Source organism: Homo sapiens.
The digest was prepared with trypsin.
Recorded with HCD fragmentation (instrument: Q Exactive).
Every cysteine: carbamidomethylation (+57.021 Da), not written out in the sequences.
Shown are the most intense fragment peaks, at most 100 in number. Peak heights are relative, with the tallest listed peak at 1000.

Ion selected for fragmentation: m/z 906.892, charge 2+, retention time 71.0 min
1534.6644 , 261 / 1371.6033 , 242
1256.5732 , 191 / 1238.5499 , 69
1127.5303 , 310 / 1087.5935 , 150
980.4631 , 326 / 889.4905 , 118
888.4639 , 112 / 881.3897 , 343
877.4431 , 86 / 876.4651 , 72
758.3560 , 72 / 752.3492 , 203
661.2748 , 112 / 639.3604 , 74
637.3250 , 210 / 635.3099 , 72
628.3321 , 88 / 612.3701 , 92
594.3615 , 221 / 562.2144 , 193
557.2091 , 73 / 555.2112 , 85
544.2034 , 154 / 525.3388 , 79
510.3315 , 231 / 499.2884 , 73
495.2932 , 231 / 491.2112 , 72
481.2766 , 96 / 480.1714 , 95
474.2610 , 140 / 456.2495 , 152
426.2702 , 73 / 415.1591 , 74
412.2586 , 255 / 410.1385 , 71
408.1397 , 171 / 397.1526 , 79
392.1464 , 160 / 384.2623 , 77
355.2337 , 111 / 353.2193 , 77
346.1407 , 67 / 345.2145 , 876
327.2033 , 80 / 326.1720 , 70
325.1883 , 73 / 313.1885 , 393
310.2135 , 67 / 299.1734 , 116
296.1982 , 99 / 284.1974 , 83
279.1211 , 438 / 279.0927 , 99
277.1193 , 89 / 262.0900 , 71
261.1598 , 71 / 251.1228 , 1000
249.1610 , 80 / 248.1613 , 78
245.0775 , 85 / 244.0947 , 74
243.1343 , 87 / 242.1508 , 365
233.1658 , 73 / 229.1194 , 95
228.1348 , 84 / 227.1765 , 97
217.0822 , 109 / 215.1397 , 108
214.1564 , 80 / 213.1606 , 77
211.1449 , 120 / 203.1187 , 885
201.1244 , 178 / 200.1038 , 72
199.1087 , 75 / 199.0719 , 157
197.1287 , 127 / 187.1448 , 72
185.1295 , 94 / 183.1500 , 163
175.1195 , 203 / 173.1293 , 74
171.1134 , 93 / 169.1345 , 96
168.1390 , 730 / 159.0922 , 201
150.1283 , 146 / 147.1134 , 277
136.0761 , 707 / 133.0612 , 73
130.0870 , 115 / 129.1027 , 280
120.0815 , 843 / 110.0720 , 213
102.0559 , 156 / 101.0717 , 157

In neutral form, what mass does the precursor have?
M = (m/z − 1.00728) × 2 = 1811.769 Da.

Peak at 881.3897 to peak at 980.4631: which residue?
Gap: 99.0734 | Match: valine (V) | Residue mass: 99.0684

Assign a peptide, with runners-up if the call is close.
FMYDEFVEDYEPTK
Conf.: high

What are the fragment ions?
y1 (147.1134), y2 (248.1613), y3 (345.2145), y4 (474.2610), y5 (637.3250), y6 (752.3492), y7 (881.3897), y8 (980.4631), y9 (1127.5303), y10 (1256.5732), y11 (1371.6033), y12 (1534.6644), b2 (279.1211), b4 (557.2091), y1-18 (129.1027), y1-17 (130.0870), y3-18 (327.2033), y4-18 (456.2495), a2 (251.1228), internal-DEF (392.1464), internal-YDE (408.1397), internal-MYD (410.1385), internal-YDEF (555.2112), Imm-E (102.0559), Imm-F (120.0815), Imm-Y (136.0761)

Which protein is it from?
Ras-related protein Ral-A (RALA, P11233), residues 34 to 47 (not unique: other genes encoding it, 1).

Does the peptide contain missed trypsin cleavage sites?
No site was missed.

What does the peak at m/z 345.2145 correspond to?
You are looking at y3 at m/z 345.2145, which corresponds to the last 3 residues (PTK), charge 1+.

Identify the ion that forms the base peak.
That peak, m/z 251.1228, is a2: the first 2 residues (FM), charge 1+, minus CO.